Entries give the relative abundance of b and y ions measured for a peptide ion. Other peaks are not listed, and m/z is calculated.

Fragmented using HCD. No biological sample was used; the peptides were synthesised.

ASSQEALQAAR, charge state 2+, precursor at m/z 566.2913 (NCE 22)
159.076 392 b2
175.119 376 y1
246.156 279 y2
317.193 557 y3
374.167 190 b4
443.741 228 y8 2+
445.252 630 y4
487.257 950 y9 2+
503.210 456 b5
530.773 360 y10 2+
558.336 547 y5
574.247 279 b6
629.373 999 y6
687.331 309 b7
758.416 777 y7
815.389 177 b8
886.427 249 b9
973.506 122 y9

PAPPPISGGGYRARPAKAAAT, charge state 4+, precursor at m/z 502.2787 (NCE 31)
120.066 102 y1
169.097 234 b2
191.103 15 y2
266.150 21 b3
363.203 34 b4
449.581 2 y14 3+
460.255 999 b5
478.592 17 y15 3+
516.286 17 y16 3+
532.309 25 y6
548.637 422 y17 3+
573.340 4 b6
580.988 793 y18 3+
582.325 21 b18 3+
613.339 463 y19 3+
629.362 6 y7
637.018 11 y20 3+
673.868 11 y14 2+
717.384 70 y15 2+
717.393 70 b8
773.926 26 y16 2+
774.414 18 b9
822.452 172 y17 2+
870.979 108 y18 2+

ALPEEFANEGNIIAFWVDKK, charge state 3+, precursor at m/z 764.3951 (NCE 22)
147.113 13 y1
185.128 233 b2
275.208 89 y2
282.181 12 b3
390.235 16 y3
411.224 14 b4
447.248 10 y7 2+
489.303 14 y4
503.790 28 y8 2+
540.266 44 b5
560.332 17 y9 2+
645.864 35 y11 2+
675.382 31 y5
687.335 25 b6
710.385 36 y12 2+
758.372 43 b7
767.407 94 y13 2+
802.925 196 y14 2+
822.451 44 y6
872.415 6 b8
876.459 266 y15 2+
893.488 77 y7
940.981 300 y16 2+
1005.502 165 y17 2+
1054.028 999 y18 2+
1285.606 20 b12
1290.720 10 y11
1398.690 6 b13
1419.763 7 y12

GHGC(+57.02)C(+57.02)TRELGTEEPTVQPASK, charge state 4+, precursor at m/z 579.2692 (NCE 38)
147.113 89 y1
195.088 754 b2
201.621 20 y4 2+
234.145 255 y2
252.109 121 b3
305.182 90 y3
320.125 9 b8 3+
402.235 999 y4
412.140 23 b4
414.235 328 y8 2+
415.163 23 b7 2+
479.685 106 b8 2+
530.293 110 y5
536.227 139 b9 2+
564.737 220 b10 2+
572.170 13 b5
615.261 220 b11 2+
629.362 220 y6
679.782 255 b12 2+
730.409 222 y7
744.304 204 b13 2+
827.462 239 y8
843.354 15 b15 2+
956.505 15 y9
958.362 21 b8
1071.446 30 b9
1128.467 21 b10
1358.558 25 b12
1487.600 23 b13

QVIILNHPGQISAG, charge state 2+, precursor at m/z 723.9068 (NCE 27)
147.076 158 y2
228.134 999 b2
234.108 213 y3
341.218 589 b3
347.193 74 y4
454.302 202 b4
550.814 45 b10 2+
567.386 31 b5
607.356 68 b11 2+
610.343 32 y12 2+
629.325 603 y7
686.391 33 b13 2+
766.384 182 y8
818.488 78 b7
880.427 471 y9
993.511 667 y10
1100.621 69 b10
1106.595 758 y11
1213.705 122 b11
1219.679 937 y12
1318.748 58 y13

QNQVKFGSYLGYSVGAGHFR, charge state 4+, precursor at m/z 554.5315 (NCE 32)
175.119 67 y1
230.127 46 y3 2+
243.109 58 b2
258.638 45 y4 2+
294.156 71 y5 2+
322.187 69 y2
322.667 204 y6 2+
371.167 37 b3
372.201 115 y7 2+
373.203 7 b6 2+
415.717 137 y8 2+
459.246 73 y3
470.236 50 b4
497.249 76 y9 2+
516.268 262 y4
525.759 283 y10 2+
526.762 48 b9 2+
582.301 90 y11 2+
587.305 151 y5
611.814 11 b11 2+
644.326 999 y6
663.833 14 y12 2+
707.349 9 y13 2+
736.862 12 b13 2+
743.395 185 y7
809.394 15 y15 2+
830.427 231 y8
873.442 12 y16 2+
993.490 30 y9
1050.512 85 y10
1052.516 27 b9
1163.596 9 y11

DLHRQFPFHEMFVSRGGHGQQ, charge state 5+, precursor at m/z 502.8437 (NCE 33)
147.076 999 y1
229.118 115 b2
235.111 12 y4 2+
261.643 56 b4 2+
275.135 22 y2
325.672 168 b5 2+
332.156 20 y3
366.177 76 b3
393.533 84 b9 3+
399.206 321 b6 2+
413.699 26 y8 2+
436.548 160 b10 3+
447.733 171 b7 2+
463.234 63 y9 2+
490.562 35 y13 3+
521.267 219 b8 2+
522.278 93 b4
536.768 113 y10 2+
571.935 26 y15 3+
589.796 186 b9 2+
602.288 100 y11 2+
650.337 61 b5
654.318 156 b10 2+
662.325 45 b16 3+
681.332 187 b17 3+
719.838 62 b11 2+
727.018 48 b18 3+
746.025 102 b19 3+
793.372 29 b12 2+
797.405 98 b6
1041.526 84 b8

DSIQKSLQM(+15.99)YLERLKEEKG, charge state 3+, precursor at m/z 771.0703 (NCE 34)
203.066 505 b2
204.134 999 y2
316.150 337 b3
333.177 542 y3
430.253 79 y7 2+
444.209 251 b4
462.219 216 y4
524.261 57 b9 2+
572.304 61 b5
590.314 146 y5
659.336 138 b6
826.937 189 y13 2+
859.500 70 y7
870.453 484 y14 2+
925.496 103 b15 2+
934.501 485 y15 2+
988.542 115 y8
990.017 278 b16 2+
998.530 217 y16 2+
1054.538 89 b17 2+
1101.626 112 y9
1264.690 84 y10

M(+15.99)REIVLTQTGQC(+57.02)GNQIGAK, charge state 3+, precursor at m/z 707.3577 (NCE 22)
147.113 181 y1
218.150 130 y2
275.171 879 y3
323.173 32 b5 2+
379.715 143 b6 2+
388.255 281 y4
424.208 232 y8 2+
430.239 333 b7 2+
488.237 157 y9 2+
494.268 198 b8 2+
516.314 103 y5
516.748 265 y10 2+
544.792 739 b9 2+
546.270 197 b4
567.272 541 y11 2+
573.303 102 b10 2+
630.357 116 y6
631.301 275 y12 2+
637.332 163 b11 2+
645.339 717 b5
681.825 231 y13 2+
687.378 915 y7
717.347 387 b12 2+
738.367 126 y14 2+
758.423 961 b6
787.901 26 y15 2+
802.880 88 b14 2+
847.409 999 y8
859.471 469 b7
866.909 416 b15 2+
923.451 348 b16 2+
951.962 59 b17 2+
975.468 359 y9
987.529 600 b8
1032.489 910 y10
1088.577 256 b9
1133.537 608 y11
1145.598 130 b10
1261.595 127 y12
1273.657 119 b11
1362.643 49 y13

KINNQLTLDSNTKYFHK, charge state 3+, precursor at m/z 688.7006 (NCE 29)
147.113 948 y1
242.186 219 b2
284.172 594 y2
299.669 143 b5 2+
356.229 121 b3
361.703 53 y5 2+
406.735 454 b7 2+
412.227 192 y6 2+
431.240 351 y3
469.248 114 y7 2+
512.764 999 y8 2+
570.278 267 y9 2+
594.303 756 y4
598.331 493 b5
626.820 242 y10 2+
671.852 182 b12 2+
677.344 982 y11 2+
711.415 521 b6
722.398 359 y5
733.886 351 y12 2+
797.915 167 y13 2+
812.462 560 b7
817.431 252 b14 2+
823.446 392 y6
854.936 145 y14 2+
890.965 276 b15 2+
911.958 892 y15 2+
925.547 269 b8
937.489 338 y7
959.495 866 b16 2+
968.500 915 y16 2+
1024.521 433 y8
1040.573 560 b9
1127.605 114 b10
1139.548 637 y9
1241.648 119 b11
1252.632 349 y10
1353.680 345 y11
1466.764 99 y12